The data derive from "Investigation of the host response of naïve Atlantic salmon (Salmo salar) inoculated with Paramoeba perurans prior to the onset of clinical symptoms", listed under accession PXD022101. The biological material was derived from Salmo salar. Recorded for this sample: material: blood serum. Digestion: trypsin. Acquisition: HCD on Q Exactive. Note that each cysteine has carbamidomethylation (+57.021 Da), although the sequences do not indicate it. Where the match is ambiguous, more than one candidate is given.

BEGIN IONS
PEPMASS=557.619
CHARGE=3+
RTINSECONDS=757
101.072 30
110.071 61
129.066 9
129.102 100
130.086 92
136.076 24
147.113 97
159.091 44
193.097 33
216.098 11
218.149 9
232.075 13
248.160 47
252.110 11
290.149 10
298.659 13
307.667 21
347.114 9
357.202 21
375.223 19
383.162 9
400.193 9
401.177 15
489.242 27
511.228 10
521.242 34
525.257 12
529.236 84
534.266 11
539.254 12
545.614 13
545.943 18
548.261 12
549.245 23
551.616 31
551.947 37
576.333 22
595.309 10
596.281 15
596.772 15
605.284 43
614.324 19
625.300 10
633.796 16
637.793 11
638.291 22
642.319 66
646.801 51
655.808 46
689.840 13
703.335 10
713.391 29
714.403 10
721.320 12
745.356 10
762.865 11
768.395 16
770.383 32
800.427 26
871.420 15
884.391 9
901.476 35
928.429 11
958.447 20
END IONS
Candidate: ERDQLQTSHNTLTK (99%)
PTMs: none; Share of listed intensity explained: 70%; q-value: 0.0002; Neutral mass: 1669.835 Da
Peak annotations:
m/z 147.113: y1
m/z 248.160: y2
m/z 576.333: y5
m/z 713.391: y6
m/z 357.202: y6^2+
m/z 800.427: y7
m/z 901.476: y8
m/z 401.177: b3
m/z 529.236: b4
m/z 642.319: b5
m/z 770.383: b6
m/z 871.420: b7
m/z 958.447: b8
m/z 548.261: b9^2+
m/z 605.284: b10^2+
m/z 655.808: b11^2+
m/z 762.865: b13^2+
m/z 129.102: y1-18
m/z 130.086: y1-17
m/z 383.162: b3-18
m/z 511.228: b4-18
m/z 625.300: b5-17
m/z 539.254: b9-18^2+
m/z 596.281: b10-18^2+
m/z 596.772: b10-17^2+
m/z 646.801: b11-18^2+
m/z 703.335: b12-18^2+
m/z 614.324: a5
m/z 551.616: parent-18^3+
m/z 551.947: parent-17^3+
m/z 216.098: int NT
m/z 252.110: int HN
m/z 400.193: int RDQ
m/z 101.072: Q immonium
m/z 110.071: H immonium